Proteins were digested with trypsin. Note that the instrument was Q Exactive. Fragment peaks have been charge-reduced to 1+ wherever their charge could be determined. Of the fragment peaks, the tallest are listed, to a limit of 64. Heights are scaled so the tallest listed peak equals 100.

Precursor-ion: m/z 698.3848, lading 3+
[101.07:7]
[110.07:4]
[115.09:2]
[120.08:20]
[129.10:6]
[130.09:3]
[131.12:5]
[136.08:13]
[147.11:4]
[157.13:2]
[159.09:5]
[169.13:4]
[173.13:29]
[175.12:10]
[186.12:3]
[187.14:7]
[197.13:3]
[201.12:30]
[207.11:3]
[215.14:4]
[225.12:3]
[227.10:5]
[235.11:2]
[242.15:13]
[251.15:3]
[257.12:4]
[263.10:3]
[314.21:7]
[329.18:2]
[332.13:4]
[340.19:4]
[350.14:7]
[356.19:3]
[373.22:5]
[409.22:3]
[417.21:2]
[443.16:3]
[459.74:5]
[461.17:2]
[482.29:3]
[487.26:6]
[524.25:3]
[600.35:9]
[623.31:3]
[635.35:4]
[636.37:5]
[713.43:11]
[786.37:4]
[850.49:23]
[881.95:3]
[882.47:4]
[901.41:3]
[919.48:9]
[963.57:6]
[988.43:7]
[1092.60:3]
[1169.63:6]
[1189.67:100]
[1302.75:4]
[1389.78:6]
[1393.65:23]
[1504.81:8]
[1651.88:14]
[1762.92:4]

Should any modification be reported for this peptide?
Modifications to report: none.

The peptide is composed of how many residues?
Residue count: 18.

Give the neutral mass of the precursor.
Evaluating 3 × (m/z − 1.00728) gives 2092.133 Da.

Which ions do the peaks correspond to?
175.12  y(1)
373.22  y(3)
487.26  y(4)
600.35  y(5)
713.43  y(6)
850.49  y(7)
963.57  y(8)
482.29  y(8)(2+)
1092.60  y(9)
1189.67  y(10)
1302.75  y(11)
1389.78  y(12)
1504.81  y(13)
1651.88  y(14)
201.12  b(2)
314.21  b(3)
356.19  y(3)-17
1762.92  y(15)-17
881.95  y(15)-17(2+)
173.13  a(2)
227.10  internal PE
235.11  internal FD-28
242.15  internal LQ
251.15  internal IH
263.10  internal FD
332.13  internal FDS-18
340.19  internal LPE
350.14  internal FDS
101.07  immonium Q
110.07  immonium H
120.08  immonium F

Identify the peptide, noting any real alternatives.
SLLQFDSLPEIHLLNPTR (0.99)

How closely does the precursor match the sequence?
We calculate m/z 698.3845, so the error is +0.4 ppm.

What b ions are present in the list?
b2 and b3.

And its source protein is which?
Uncharacterized protein (Tb08.28F14.240, Q57W86), residues 342 to 359.